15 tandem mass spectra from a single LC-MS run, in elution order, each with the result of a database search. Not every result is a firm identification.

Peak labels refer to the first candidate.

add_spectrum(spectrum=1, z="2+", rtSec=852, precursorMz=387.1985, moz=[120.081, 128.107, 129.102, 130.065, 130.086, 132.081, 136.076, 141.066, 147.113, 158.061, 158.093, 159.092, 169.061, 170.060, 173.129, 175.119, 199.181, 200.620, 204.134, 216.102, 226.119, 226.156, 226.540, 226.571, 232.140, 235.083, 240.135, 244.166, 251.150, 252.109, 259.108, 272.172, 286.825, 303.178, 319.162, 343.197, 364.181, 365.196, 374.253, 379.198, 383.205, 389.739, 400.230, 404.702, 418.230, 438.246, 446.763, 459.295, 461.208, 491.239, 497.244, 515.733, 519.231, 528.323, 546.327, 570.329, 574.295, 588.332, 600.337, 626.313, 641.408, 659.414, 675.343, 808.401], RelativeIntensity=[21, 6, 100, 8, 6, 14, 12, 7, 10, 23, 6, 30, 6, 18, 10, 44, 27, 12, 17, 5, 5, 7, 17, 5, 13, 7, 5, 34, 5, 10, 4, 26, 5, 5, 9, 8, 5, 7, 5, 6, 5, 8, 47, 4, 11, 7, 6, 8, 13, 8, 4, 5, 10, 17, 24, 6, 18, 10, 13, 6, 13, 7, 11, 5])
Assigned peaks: nothing assigned
Likeliest peptide: no reliable match
Neutral mass: 772.382 Da

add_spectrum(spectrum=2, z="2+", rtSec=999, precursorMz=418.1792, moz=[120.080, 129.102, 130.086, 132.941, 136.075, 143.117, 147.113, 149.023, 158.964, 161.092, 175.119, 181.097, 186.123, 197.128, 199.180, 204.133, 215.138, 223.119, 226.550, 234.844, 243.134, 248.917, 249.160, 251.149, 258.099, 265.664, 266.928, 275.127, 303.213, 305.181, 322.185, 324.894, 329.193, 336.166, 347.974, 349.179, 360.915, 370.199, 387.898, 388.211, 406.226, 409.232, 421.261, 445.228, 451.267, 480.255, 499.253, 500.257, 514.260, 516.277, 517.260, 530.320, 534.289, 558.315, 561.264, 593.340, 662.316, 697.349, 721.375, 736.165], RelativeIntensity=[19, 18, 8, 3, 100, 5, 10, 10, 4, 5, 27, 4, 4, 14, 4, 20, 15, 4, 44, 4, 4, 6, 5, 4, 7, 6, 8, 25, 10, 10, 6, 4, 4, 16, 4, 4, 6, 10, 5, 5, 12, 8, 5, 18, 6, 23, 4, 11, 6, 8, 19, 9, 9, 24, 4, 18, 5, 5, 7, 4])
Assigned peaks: nothing assigned
Likeliest peptide: unidentified
Neutral mass: 834.344 Da
Part of the spectrum fits: HHLGLYQTTGK, charge 3, m/z 418.89; its peaks: 147.11 [y1], 204.13 [y2], 275.13 [b2], 305.18 [y3], 388.21 [b3], 445.23 [b4], 534.29 [y5], 558.32 [b5], 697.35 [y6], 721.38 [b6]

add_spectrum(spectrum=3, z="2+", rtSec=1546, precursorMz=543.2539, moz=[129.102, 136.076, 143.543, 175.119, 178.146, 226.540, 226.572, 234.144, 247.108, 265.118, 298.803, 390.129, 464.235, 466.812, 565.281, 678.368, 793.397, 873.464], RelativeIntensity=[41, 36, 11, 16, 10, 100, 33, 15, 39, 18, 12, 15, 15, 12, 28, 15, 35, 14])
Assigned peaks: 129.10 [y1-H2O], 136.08 [Imm-Y], 234.14 [y2], 265.12 [a2], 390.13 [b3-H2O], 464.24 [y4], 565.28 [y5], 678.37 [y6], 793.40 [y7]
Likeliest peptide: EYDLTETSK (prob. 98%)
Neutral mass: 1084.493 Da; Order not fixed by the main ion series: E1-Y2, E6-T7, S8-K9

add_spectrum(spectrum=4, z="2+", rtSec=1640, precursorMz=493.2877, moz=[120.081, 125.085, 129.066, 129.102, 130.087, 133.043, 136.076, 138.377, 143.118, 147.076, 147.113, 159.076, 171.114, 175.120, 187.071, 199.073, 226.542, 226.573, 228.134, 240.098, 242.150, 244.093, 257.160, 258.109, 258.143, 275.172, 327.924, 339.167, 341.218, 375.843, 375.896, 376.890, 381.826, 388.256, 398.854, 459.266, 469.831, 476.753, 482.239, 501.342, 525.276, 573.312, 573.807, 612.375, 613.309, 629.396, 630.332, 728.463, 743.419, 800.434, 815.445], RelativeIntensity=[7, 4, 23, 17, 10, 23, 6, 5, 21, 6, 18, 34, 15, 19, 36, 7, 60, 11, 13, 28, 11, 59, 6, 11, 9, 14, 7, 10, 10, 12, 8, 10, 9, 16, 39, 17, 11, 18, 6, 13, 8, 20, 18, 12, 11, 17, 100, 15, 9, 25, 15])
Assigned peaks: 129.10 [y1-H2O], 130.09 [y1-NH3], 147.11 [y1], 240.10 [b2-H2O], 257.16 [y2-H2O], 258.11 [b2], 258.14 [y2-NH3], 275.17 [y2], 339.17 [b3-H2O], 388.26 [y3], 501.34 [y4], 612.38 [y5-NH3], 629.40 [y5], 728.46 [y6]
Likeliest peptide: EQVQILQK (prob. 98%)
Neutral mass: 984.561 Da; Order not fixed by the main ion series: E1-Q2
Probable second peptide in the scan: DAGLGNGGLGR, charge 2, m/z 493.75; its peaks: 175.12 [y1], 187.07 [b2], 244.09 [b3], 459.27 [y5], 573.31 [y6], 630.33 [y7], 743.42 [y8], 800.43 [y9]

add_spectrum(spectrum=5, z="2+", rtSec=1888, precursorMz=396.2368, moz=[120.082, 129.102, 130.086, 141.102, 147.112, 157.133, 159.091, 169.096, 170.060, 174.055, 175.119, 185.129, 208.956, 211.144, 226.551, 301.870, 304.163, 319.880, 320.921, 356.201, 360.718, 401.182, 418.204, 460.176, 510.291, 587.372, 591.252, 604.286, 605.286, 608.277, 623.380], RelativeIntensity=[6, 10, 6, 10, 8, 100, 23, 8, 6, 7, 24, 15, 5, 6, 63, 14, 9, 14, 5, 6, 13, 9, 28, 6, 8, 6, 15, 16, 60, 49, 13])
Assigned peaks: 129.10 [y1-H2O], 130.09 [y1-NH3], 141.10 [a2], 147.11 [y1], 169.10 [b2], 360.72 [y6++], 510.29 [y4], 623.38 [y5]
Likeliest peptide: APLYSIK (prob. 75%)
Neutral mass: 790.459 Da

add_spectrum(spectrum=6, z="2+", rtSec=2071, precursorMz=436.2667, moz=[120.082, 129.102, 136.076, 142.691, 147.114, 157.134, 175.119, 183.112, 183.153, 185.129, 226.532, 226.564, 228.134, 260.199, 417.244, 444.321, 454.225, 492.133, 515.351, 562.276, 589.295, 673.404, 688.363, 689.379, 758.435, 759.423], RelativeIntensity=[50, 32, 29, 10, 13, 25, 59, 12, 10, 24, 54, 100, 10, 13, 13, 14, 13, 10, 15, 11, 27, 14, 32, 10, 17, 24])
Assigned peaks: 129.10 [y1-H2O], 147.11 [y1], 228.13 [b2], 260.20 [y2], 444.32 [y4], 515.35 [y5], 758.44 [y7]
Likeliest peptide: LNEAAILK (prob. 90%)
Neutral mass: 870.519 Da; Order not fixed by the main ion series: A5-I6

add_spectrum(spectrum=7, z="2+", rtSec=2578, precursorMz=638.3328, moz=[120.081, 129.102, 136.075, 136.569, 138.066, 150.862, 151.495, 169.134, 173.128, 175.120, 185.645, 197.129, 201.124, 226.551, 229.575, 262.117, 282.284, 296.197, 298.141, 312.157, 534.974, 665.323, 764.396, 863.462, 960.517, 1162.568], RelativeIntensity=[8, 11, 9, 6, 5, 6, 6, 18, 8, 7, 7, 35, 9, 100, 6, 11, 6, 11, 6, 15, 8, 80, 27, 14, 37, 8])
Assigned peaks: 136.08 [Imm-Y], 175.12 [y1], 197.13 [b2-H2O], 298.14 [internal-PEA], 665.32 [y5], 764.40 [y6], 1162.57 [y10]
Likeliest peptide: LTPEAVEPYTR (prob. 75%)
Neutral mass: 1274.651 Da

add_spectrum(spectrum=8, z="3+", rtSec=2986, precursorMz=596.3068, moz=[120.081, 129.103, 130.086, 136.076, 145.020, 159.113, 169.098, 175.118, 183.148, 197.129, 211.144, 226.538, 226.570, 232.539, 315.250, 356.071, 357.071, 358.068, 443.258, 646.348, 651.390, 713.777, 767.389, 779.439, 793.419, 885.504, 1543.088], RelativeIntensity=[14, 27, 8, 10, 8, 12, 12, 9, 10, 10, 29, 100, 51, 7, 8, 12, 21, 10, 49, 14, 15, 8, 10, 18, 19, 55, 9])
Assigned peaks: nothing assigned
Likeliest peptide: none found
Neutral mass: 1785.899 Da

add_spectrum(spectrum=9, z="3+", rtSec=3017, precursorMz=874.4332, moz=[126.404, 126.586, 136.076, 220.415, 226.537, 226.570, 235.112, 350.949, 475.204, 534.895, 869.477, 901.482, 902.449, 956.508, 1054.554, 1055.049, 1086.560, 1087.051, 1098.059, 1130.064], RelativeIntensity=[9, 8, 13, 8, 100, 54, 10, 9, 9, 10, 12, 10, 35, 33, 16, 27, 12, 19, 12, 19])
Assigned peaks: 136.08 [Imm-Y], 235.11 [b2], 869.48 [y16-CH4SO++], 901.48 [y16++], 956.51 [y9], 1054.55 [y20-CH4SO++], 1055.05 [y20-CH4SO++ isotope], 1086.56 [y20++], 1130.06 [y21++]
Likeliest peptide: YAQSPTGDM(ox)RFQAPVPVQAEGTVR (prob. 60%)
Neutral mass: 2620.278 Da

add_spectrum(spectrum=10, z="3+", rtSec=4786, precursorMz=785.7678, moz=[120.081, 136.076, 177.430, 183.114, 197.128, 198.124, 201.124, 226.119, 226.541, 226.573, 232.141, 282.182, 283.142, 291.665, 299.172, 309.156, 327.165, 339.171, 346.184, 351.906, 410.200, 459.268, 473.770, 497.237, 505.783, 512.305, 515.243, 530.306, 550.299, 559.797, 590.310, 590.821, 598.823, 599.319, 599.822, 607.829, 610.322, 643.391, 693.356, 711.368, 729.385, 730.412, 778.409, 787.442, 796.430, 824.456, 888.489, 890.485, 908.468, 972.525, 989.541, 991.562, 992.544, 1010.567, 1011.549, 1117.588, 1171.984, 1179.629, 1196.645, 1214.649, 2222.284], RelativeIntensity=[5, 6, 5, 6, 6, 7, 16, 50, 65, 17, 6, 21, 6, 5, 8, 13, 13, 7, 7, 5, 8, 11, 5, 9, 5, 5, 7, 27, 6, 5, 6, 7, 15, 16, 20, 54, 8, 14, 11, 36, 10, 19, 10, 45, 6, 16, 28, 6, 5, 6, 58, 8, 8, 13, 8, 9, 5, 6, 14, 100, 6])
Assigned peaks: nothing assigned
Likeliest peptide: unassigned
Neutral mass: 2354.282 Da

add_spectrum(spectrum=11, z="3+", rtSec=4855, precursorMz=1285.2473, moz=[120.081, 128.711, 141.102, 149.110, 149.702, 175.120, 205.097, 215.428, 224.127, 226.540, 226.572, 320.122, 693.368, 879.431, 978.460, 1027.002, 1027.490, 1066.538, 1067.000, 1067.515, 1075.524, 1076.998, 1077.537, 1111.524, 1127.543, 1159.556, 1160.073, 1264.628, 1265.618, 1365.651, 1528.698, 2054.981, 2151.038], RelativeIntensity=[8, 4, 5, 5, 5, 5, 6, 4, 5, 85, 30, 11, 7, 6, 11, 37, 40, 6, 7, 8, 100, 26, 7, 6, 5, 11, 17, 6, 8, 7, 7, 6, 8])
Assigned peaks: nothing assigned
Likeliest peptide: no reliable match
Neutral mass: 3852.720 Da

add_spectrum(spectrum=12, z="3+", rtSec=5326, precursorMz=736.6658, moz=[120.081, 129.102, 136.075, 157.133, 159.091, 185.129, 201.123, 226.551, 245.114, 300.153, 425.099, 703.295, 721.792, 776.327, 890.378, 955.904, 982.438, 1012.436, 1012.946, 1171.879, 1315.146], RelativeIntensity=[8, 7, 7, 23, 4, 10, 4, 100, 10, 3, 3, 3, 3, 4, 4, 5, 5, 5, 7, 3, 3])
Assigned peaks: nothing assigned
Likeliest peptide: no peptide assigned
Neutral mass: 2206.976 Da

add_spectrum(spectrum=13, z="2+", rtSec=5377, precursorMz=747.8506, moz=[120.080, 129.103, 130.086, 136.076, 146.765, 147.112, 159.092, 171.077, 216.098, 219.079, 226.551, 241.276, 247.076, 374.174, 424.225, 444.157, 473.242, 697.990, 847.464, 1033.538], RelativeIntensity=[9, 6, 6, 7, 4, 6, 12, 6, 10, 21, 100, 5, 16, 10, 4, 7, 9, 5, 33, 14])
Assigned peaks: nothing assigned
Likeliest peptide: not identified
Neutral mass: 1493.687 Da

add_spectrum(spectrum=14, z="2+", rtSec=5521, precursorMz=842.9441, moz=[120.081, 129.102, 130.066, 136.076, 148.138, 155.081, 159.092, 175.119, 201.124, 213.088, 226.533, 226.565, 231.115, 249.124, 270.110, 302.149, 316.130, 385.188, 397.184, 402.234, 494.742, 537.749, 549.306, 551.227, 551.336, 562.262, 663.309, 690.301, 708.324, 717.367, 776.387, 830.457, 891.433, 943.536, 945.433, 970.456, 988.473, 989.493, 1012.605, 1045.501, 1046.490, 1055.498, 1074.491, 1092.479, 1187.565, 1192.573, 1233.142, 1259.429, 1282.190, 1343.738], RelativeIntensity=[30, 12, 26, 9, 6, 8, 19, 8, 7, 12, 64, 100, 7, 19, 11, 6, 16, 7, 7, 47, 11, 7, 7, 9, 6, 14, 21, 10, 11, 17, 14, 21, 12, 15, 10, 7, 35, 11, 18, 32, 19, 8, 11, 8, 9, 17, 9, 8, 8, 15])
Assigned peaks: 159.09 [Imm-W], 175.12 [y1], 316.13 [b2], 945.43 [b7], 1046.49 [b8]
Likeliest peptide: EWIQTWTTHLLTR (prob. 25%); alternatively DPGADEKALWVQAKR via the M+1 peak (prob. 5%)
Different peptides fit this precursor.
Neutral mass: 1683.874 Da
Probable second peptide in the scan: EFSDKTPWTIMFGPDLTC(cam)PGTK, charge 3, m/z 843.40; its peaks: 402.23 [y4], 562.26 [y5], 663.31 [y6], 708.32 [b6], 988.47 [y9], 1045.50 [y10], 1192.57 [y11]

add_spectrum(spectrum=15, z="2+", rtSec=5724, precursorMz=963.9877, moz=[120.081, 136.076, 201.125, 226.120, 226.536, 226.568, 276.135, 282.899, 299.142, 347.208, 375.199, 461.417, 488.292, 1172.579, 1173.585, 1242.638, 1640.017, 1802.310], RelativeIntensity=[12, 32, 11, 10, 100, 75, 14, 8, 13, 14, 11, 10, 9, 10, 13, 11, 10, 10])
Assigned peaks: 120.08 [Imm-F], 276.14 [b3], 347.21 [a4], 375.20 [b4], 1242.64 [y11-CH4SO]
Likeliest peptide: FAGVVFPGETLVTEM(ox)WK (prob. 30%)
Neutral mass: 1925.961 Da

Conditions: Organism(s): Fomitopsis pinicola. Enzyme used for proteolysis: trypsin. Which instrument? Orbitrap Exploris 480.